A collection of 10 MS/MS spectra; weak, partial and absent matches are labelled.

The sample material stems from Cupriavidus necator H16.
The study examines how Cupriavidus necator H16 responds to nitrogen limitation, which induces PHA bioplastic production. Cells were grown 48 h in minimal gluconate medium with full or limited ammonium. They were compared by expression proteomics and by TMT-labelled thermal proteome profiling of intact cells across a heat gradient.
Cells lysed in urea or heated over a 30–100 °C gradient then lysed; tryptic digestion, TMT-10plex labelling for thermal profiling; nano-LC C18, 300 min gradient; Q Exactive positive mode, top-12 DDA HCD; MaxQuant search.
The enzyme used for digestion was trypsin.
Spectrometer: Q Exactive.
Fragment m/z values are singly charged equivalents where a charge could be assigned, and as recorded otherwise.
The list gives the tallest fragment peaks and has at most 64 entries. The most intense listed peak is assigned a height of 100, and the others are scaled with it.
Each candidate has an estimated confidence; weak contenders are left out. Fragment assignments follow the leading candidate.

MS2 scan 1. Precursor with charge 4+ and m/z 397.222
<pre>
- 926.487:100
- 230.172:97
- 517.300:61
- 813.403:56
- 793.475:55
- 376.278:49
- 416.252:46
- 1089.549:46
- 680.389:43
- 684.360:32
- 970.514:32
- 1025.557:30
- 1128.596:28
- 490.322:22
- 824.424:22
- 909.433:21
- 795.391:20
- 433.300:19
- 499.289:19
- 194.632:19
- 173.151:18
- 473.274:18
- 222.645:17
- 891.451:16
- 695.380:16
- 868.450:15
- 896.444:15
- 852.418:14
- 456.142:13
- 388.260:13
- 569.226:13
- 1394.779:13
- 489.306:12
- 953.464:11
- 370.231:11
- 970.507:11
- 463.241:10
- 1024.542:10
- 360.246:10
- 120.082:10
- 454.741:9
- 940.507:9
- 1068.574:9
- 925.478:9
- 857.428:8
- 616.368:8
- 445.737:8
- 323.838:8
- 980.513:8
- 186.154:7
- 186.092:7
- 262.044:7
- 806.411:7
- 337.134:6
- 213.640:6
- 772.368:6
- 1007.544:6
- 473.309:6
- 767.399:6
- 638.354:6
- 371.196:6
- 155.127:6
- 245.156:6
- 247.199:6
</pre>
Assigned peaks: y1 +K(+229.16) at 376.278 | y2 +G at 433.300 | y3 +G at 490.322 | y6 +E(+37.95)TV at 857.428 | y7 +L at 970.507 | b1 +(+229.16)-W at 416.252 | b2 +T at 517.300 | b3 +V at 616.368 | b5 +LE(+37.95) at 896.444 | b2-H2O at 499.289 | a1 at 388.260 | a2 at 489.306 | a5 at 868.450 | whole tag at 230.172
Likeliest peptide: (+229.16)-WTVLETVGGK(+229.16) with a calcium ion in place of two protons (+37.947 Da) (unlocalised)
Est. probability: 0.90
Neutral mass: 1584.859 Da

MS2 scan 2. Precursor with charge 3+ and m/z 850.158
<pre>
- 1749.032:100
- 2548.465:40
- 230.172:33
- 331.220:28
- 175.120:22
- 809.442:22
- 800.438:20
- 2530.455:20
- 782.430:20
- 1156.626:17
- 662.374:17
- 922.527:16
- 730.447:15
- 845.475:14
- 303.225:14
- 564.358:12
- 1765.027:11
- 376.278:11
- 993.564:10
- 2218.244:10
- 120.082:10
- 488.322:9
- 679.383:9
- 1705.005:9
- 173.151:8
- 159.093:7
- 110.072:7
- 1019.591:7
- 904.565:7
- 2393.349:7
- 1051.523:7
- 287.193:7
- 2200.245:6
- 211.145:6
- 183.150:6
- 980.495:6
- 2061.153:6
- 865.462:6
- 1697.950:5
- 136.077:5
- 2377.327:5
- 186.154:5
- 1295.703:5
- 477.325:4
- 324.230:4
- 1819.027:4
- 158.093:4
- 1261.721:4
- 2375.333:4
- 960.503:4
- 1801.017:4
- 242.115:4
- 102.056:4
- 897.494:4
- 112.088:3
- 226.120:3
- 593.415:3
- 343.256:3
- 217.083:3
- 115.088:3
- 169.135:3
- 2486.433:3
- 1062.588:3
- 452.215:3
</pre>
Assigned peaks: y1 +R at 175.120 | y4 +LTV at 488.322 | y6 +LE at 730.447 | y7 +D at 845.475 | y8 +D at 960.503 | y10 +PV at 1156.626 | y15 at 1749.032 | y19 at 2218.244 | b1 +(+229.16)-T at 331.220 | b5 at 800.438 | b6 +P at 897.494 | b14 at 1819.027 | b16 +LE at 2061.153 | y1-NH3 at 158.093 | y11-NH3 at 1295.703 | y19-H2O at 2200.245 | b5-H2O at 782.430 | b14-H2O at 1801.017 | a1 at 303.225 | parent at 2548.465 | internal PI-CO at 183.150 | internal PI at 211.145 | internal P(+15.99)Q at 242.115 | internal PIL at 324.230 | internal PILLR at 593.415 | Imm-E at 102.056 | Imm-R-NH3 at 112.088 | whole tag at 230.172
Likeliest peptide: (+229.16)-TP(+15.99)QIDPILLRPVDDLELTVR
Est. probability: 0.35
Neutral mass: 2547.452 Da

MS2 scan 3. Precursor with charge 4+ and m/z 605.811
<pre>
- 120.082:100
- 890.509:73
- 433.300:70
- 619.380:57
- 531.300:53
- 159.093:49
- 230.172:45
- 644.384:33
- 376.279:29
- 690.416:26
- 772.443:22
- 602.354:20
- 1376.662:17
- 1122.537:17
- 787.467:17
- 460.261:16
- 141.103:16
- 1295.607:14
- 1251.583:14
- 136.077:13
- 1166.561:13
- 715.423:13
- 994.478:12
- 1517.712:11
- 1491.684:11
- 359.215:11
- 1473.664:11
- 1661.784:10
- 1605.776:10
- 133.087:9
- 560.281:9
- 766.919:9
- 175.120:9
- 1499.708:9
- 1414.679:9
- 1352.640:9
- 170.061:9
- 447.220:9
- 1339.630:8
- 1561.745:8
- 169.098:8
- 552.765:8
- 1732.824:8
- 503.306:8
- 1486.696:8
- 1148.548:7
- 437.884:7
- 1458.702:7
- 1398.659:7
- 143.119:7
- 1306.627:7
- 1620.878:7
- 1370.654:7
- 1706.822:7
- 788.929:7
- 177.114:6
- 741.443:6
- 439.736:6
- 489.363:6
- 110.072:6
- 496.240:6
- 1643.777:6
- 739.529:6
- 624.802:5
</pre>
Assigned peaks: y1 +K(+229.16) at 376.279 | y2 +G at 433.300 | y3 +W at 619.380 | y4 +A at 690.416 | y5 +P at 787.467 | y8++ +E(+37.95)FF at 624.802 | b1 +(+229.16)-E at 359.215 | b2 +T at 460.261 | b3 +A at 531.300 | b4 +L at 644.384 | b5 +A at 715.423 | b6 +G at 772.443 | b11 at 1339.630 | b12 +F at 1486.696 | y3-NH3 at 602.354 | y11-H2O at 1517.712 | a3 at 503.306 | a12 at 1458.702 | internal PA-CO at 141.103 | internal PA at 169.098 | Imm-F at 120.082 | Imm-W at 159.093 | whole tag at 230.172
Likeliest peptide: (+229.16)-ETALAGIDATEFFPAWGK(+229.16) with a calcium ion in place of two protons (+37.947 Da) (unlocalised)
Est. probability: 0.90
Neutral mass: 2419.215 Da

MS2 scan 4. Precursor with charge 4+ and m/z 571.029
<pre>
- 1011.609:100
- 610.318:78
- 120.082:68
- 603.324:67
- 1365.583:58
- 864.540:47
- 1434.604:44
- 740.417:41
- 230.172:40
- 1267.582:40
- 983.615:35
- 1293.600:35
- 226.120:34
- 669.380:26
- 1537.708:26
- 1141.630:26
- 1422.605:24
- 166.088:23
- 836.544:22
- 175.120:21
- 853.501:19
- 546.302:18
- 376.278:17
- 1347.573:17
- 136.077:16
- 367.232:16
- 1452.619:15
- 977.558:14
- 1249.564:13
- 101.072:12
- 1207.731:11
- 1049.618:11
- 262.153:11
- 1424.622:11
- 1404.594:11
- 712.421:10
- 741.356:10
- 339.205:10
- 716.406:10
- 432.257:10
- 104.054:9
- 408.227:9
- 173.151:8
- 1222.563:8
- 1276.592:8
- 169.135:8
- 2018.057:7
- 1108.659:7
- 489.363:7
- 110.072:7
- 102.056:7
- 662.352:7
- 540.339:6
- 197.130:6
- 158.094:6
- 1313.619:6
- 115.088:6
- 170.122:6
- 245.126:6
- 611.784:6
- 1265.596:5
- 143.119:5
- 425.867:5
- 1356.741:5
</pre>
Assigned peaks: y1 +R at 175.120 | y2 +S at 262.153 | y4 +GL at 432.257 | y6 +GG at 546.302 | y7 +G at 603.324 | y8 +L at 716.406 | y13 at 1313.619 | b1 +(+229.16)-H at 367.232 | b3 +QD at 610.318 | b4 +M at 741.356 | b9 at 1365.583 | b10 +S at 1452.619 | y1-NH3 at 158.094 | y2-NH3 at 245.126 | b9-H2O at 1347.573 | b10-H2O at 1434.604 | a10 at 1424.622 | Imm-Q at 101.072 | Imm-M at 104.054 | Imm-H at 110.072 | Imm-F at 120.082 | whole tag at 230.172
Likeliest peptide: (+229.16)-HQDMLNPFDSLLGGGGLSR + a calcium ion in place of two protons (+37.947 Da) (site open)
Est. probability: 0.90
Neutral mass: 2280.087 Da

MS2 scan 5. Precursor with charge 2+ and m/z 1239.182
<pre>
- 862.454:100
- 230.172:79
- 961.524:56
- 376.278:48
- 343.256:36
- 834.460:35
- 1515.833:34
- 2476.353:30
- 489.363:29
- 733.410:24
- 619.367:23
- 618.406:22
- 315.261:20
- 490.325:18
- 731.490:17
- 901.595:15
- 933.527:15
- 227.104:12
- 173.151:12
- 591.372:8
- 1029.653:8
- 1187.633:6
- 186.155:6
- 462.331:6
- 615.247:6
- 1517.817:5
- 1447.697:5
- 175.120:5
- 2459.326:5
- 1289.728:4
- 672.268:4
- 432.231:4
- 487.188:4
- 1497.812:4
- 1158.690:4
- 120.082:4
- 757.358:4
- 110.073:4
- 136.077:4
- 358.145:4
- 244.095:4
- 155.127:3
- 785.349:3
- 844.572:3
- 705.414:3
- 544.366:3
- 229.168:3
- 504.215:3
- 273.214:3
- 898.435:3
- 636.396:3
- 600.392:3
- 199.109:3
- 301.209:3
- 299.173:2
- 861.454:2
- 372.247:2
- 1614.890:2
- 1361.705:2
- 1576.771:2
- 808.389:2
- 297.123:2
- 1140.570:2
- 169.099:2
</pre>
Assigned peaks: y1 +K(+229.16) at 376.278 | y2 +I at 489.363 | y3 +E at 618.406 | y4 +L at 731.490 | y5 +L at 844.572 | y6 +G at 901.595 | y7 +Q at 1029.653 | y8 +E at 1158.690 | y9 +M at 1289.728 | y11 +PE at 1515.833 | y12 +V at 1614.890 | b1 +(+229.16)-L at 343.256 | b2 +F at 490.325 | b3 +E at 619.367 | b4 +N at 733.410 | b5 +E at 862.454 | b6 +V at 961.524 | b8 +PE at 1187.633 | b10 +ME at 1447.697 | y3-H2O at 600.392 | y11-H2O at 1497.812 | a1 at 315.261 | a2 at 462.331 | a3 at 591.372 | a4 at 705.414 | a5 at 834.460 | a6 at 933.527 | parent at 2476.353 | internal PE-CO at 199.109 | internal PE at 227.104 | internal EN at 244.095 | internal QGL at 299.173 | internal PEM at 358.145 | internal PEME at 487.188 | internal PEMEQ at 615.247 | internal PEMEQG at 672.268 | Imm-F at 120.082 | whole tag at 230.172
Likeliest peptide: (+229.16)-LFENEVPEMEQGLLEIK(+229.16) as its M+1 isotope
Est. probability: 0.90
Share of listed intensity explained: 88%
Neutral mass: 2476.349 Da (M+1 peak)
Order not shown by the fragments: P7-E8

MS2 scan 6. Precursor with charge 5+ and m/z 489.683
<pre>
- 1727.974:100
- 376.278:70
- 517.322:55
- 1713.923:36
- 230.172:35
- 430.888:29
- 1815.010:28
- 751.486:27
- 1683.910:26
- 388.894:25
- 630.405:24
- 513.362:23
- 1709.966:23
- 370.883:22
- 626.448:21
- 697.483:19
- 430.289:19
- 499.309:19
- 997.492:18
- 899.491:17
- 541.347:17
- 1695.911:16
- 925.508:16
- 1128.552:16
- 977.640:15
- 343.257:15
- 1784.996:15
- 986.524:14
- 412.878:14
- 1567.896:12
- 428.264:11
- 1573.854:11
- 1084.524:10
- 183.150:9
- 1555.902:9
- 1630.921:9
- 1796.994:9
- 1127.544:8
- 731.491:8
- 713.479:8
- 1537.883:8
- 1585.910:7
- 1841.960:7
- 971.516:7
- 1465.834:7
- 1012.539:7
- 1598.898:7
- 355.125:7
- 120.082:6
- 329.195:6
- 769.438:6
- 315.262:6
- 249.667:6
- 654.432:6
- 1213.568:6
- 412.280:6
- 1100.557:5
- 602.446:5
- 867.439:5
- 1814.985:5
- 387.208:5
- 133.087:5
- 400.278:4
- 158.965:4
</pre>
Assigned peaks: y1 +K(+229.16) at 376.278 | y3 +LI at 602.446 | y4 +E at 731.491 | y9 at 1630.921 | y10 +P at 1727.974 | y11 +S at 1815.010 | b1 +(+229.16)-L at 343.257 | b2 +S at 430.289 | b3 +S at 517.322 | b4 +L at 630.405 | b8 at 1128.552 | b10 +LK(+229.16) at 1598.898 | b11 +D at 1713.923 | y4-H2O at 713.479 | y8-H2O at 1465.834 | y10-H2O at 1709.966 | y11-H2O at 1796.994 | y11-NH3++ at 899.491 | b2-H2O at 412.280 | b3-H2O at 499.309 | b11-H2O at 1695.911 | a1 at 315.262 | a8 at 1100.557 | internal PFE(+37.95)LK(+229.16)D at 997.492 | Imm-F at 120.082 | whole tag at 230.172
Likeliest peptide: (+229.16)-LSSLSPFELK(+229.16)DELIK(+229.16), carrying a calcium ion in place of two protons (+37.947 Da) at an undetermined site
Est. probability: 0.90
Neutral mass: 2443.379 Da

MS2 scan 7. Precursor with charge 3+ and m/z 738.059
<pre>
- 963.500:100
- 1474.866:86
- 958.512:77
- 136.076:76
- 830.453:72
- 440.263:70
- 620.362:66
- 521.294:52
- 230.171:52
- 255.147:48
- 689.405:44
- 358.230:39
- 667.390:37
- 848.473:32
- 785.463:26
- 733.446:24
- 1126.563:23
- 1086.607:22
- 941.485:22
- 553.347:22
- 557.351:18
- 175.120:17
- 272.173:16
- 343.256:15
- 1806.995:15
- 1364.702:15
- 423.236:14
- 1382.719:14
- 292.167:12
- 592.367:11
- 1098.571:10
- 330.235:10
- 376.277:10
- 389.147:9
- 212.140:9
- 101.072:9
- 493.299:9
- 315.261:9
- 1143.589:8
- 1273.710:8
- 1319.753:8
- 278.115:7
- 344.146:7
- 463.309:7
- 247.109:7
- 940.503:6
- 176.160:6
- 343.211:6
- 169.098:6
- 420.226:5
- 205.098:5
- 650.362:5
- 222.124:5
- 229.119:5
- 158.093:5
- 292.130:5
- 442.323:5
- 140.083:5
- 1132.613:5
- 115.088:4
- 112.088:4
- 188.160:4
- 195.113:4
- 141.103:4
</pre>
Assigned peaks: y1 +R at 175.120 | y2 +P at 272.173 | y3 +A at 343.211 | y4 +P at 440.263 | y5 +L at 553.347 | y6 +N at 667.390 | y7 +Y at 830.453 | y8 +Q at 958.512 | b2 +QY at 292.130 | b9 at 1382.719 | y1-NH3 at 158.093 | y2-NH3 at 255.147 | y4-NH3 at 423.236 | y6-NH3 at 650.362 | y8-NH3 at 941.485 | b9-H2O at 1364.702 | a1 at 101.072 | internal IDD at 344.146 | Imm-R-NH3 at 112.088 | Imm-Y at 136.076 | whole tag at 230.171
Likeliest peptide: QYVIDDYK(+229.16)QYNLPAPR
Est. probability: 0.99
Share of listed intensity explained: 44%
Neutral mass: 2211.155 Da
Order not shown by the fragments: Q1-Y2, V3-K8

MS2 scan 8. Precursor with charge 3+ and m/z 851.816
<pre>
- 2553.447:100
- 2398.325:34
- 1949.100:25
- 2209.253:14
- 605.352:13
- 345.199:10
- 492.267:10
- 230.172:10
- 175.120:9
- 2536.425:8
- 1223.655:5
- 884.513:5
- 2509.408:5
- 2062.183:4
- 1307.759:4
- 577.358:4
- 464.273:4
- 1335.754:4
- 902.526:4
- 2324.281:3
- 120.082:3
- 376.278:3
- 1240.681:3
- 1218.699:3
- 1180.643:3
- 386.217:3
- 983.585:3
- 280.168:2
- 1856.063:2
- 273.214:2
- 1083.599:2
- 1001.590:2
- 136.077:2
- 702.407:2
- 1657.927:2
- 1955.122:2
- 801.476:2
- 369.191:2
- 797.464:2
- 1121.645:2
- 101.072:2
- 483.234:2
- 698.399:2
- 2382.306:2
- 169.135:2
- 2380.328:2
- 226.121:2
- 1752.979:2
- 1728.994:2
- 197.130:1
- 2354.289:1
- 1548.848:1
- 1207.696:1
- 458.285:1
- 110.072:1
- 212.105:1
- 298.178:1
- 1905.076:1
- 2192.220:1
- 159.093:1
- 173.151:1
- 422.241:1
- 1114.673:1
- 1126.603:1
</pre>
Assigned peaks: no ion series assigned
Likeliest peptide: none found
Neutral mass: 2552.426 Da

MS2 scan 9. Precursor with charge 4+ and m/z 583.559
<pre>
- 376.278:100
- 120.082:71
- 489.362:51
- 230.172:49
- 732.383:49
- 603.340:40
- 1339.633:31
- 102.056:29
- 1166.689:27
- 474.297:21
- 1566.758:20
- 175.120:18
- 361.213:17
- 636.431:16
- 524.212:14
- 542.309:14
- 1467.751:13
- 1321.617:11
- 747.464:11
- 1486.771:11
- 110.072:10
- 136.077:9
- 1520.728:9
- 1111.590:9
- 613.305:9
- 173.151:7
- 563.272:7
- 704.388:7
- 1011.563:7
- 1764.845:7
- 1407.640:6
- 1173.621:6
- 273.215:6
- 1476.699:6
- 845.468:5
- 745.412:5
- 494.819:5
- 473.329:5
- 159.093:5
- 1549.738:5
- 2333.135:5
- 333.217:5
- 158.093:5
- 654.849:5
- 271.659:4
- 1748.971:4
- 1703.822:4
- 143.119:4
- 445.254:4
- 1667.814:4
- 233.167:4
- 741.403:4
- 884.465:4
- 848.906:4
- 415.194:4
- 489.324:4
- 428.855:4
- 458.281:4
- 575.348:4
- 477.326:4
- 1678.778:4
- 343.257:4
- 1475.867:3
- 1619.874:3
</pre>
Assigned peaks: y1 +K(+229.16) at 376.278 | y2 +I at 489.362 | y3 +F at 636.431 | y11 at 1486.771 | b1 +(+229.16)-M at 361.213 | b2 +L at 474.297 | b3 +E at 603.340 | b4 +E at 732.383 | b5 +I at 845.468 | b10 at 1339.633 | y4-H2O at 747.464 | b12-NH3 at 1549.738 | b13-NH3 at 1678.778 | a1 at 333.217 | a3 at 575.348 | a4 at 704.388 | Imm-E at 102.056 | Imm-F at 120.082 | whole tag at 230.172
Likeliest peptide: (+229.16)-MLEEIGSVDNINEFIK(+229.16) plus a sodium ion in place of a proton (+21.982 Da), site not determined
Est. probability: 0.90
Neutral mass: 2330.207 Da

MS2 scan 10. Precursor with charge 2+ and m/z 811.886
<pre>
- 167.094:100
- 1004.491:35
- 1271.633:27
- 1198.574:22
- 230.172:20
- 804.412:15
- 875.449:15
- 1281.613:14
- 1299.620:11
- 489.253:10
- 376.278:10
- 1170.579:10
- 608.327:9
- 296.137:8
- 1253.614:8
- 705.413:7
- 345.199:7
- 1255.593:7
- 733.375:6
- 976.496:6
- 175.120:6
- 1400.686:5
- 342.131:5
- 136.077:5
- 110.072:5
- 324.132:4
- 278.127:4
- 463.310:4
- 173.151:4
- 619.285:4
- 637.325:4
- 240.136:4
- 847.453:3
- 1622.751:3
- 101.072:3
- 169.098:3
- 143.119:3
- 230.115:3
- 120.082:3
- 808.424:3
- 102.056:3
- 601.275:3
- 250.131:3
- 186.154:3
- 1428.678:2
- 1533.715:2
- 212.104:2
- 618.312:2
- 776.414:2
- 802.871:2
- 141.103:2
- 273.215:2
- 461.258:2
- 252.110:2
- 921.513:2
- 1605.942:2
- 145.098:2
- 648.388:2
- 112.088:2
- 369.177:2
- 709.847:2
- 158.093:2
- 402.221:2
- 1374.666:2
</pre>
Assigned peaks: y5 at 619.285 | b1 +(+229.16)-D at 345.199 | b2 +G at 402.221 | b3 +S at 489.253 | b5 +FP at 733.375 | b6 +A at 804.412 | b7 +A at 875.449 | b8 +E at 1004.491 | b9 +H(+57.02) at 1198.574 | b10 +T at 1299.620 | b12 +FS at 1533.715 | y5-H2O at 601.275 | b4-H2O at 618.312 | b10-H2O at 1281.613 | b11-H2O at 1428.678 | a3 at 461.258 | a6 at 776.414 | a7 at 847.453 | a8 at 976.496 | a9 at 1170.579 | a10 at 1271.633 | internal PAA at 240.136 | internal PAAE at 369.177 | Imm-E at 102.056 | Imm-H at 110.072 | Imm-F at 120.082 | whole tag at 230.172
Likeliest peptide: (+229.16)-DGSFPAAEH(+57.02)TFSA
Est. probability: 0.90
Share of listed intensity explained: 50%
Neutral mass: 1621.757 Da
Order not shown by the fragments: F4-P5, F11-S12